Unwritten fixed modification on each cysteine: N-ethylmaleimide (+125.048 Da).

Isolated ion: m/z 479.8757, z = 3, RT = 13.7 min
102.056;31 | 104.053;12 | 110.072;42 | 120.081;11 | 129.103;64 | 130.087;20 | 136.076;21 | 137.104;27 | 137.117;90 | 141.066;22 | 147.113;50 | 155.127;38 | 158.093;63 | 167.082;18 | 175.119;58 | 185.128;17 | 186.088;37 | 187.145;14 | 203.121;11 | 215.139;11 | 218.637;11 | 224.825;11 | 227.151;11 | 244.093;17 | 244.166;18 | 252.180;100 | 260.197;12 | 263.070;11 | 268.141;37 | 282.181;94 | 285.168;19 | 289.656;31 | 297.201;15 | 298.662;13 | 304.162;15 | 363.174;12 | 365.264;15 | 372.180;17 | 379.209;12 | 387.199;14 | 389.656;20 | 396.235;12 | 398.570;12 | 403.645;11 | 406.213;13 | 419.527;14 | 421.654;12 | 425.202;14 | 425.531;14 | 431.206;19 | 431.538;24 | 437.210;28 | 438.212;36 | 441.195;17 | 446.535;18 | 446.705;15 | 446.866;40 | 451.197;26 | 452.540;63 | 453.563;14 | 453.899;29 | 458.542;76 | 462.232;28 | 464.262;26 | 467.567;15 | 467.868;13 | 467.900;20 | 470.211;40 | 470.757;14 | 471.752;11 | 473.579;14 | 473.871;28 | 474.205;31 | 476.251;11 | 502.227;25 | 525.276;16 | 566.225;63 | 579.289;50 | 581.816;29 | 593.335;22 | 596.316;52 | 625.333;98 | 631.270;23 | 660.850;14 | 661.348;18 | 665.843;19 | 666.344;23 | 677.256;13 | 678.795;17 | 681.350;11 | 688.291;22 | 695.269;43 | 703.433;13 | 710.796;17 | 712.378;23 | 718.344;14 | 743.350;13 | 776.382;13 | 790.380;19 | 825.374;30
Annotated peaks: 175.119 [y1] | 304.162 [y2] | 451.197 [y3] | 566.225 [y4] | 695.269 [y5] | 421.654 [y6^2] | 285.168 [b2] | 596.316 [b5] | 298.662 [b5^2] | 743.350 [b6] | 372.180 [b6^2] | 158.093 [y1-NH3] | 387.199 [y3-CH4SO] | 502.227 [y4-CH4SO] | 631.270 [y5-CH4SO] | 677.256 [y5-H2O] | 389.656 [y6-CH4SO^2] | 268.141 [b2-NH3] | 464.262 [b4-NH3] | 579.289 [b5-NH3] | 289.656 [b5-H2O^2] | 363.174 [b6-H2O^2] | 458.542 [precursor-CH4SO^3] | 473.871 [precursor-H2O^3] | 474.205 [precursor-NH3^3] | 102.056 [immonium E] | 104.053 [immonium M]
Proposed sequence: QRPVDM[Oxidation]EDM[Oxidation]ER (99%)
Modified residues: oxidation on M6 and oxidation on M9; Monoisotopic mass: 1436.6024 Da; Error: +2.0 ppm; Explained intensity: 31%; Bond coverage: 7 of 10; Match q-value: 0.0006; Protein's organism: Drosophila melanogaster; Precursor neutral mass: 1436.605 Da

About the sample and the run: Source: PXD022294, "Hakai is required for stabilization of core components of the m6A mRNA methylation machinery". The sample material stems from Drosophila melanogaster. Recorded for this sample: strain: S2R+; material: cells; silac mix: Hakai knockdown (heavy) vs lacZ control knockdown (light), forward. Cleaved with trypsin. The peptide ions were fragmented by HCD; the mass spectrometer was Q Exactive Plus.